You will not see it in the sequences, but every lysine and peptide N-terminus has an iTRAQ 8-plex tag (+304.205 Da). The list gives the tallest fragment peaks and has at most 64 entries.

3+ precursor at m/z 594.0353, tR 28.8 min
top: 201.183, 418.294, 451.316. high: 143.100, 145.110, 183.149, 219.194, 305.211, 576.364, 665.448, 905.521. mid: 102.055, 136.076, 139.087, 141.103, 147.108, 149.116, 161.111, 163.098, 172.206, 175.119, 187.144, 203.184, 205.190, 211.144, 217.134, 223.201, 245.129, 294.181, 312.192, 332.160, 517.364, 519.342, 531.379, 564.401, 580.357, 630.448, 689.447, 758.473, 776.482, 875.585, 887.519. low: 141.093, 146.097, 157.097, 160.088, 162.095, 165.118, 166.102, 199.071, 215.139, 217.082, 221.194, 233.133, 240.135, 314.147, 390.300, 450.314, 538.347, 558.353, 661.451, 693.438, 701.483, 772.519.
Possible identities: {"LTGISEPITIK": "good, 90%"}
Chemical formula: C67[13C]14H142N18[15N]2O23; Calculated mass: 1779.0967 Da; Mass error: -7.1 ppm; Intensity explained: 39%; Bonds covered: 9 of 10; Source protein: Olfactomedin 1 (A0A3Q1FFF0); Species: Acanthochromis polyacanthus; Measured neutral mass: 1779.084 Da; Residues the ladder does not order: P7-I8
Peak assignments:
imm E	102.06
internal PIT-H2O	294.18
tag ion	305.21
internal PIT	312.19
a1	390.30
b1	418.29
y1	451.32
b2	519.34
b3-H2O	558.35
y2	564.40
b3	576.36
a4	661.45
y3	665.45
b4	689.45
b5-H2O	758.47
b5	776.48
y5	875.59
b6-H2O	887.52
b6	905.52

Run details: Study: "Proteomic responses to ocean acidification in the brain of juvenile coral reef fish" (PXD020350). Species: Acanthochromis polyacanthus. Sample details: material: whole brain; time: juvenile, 5 weeks old; extract: protein, tryptic peptides, SCX fractionated; mixed channels: control and elevated CO2 (short-term, long-term, inter-generational) for sensitive and tolerant parental phenotypes. The protein sample was treated with trypsin for digestion. Source instrument: Q Exactive HF.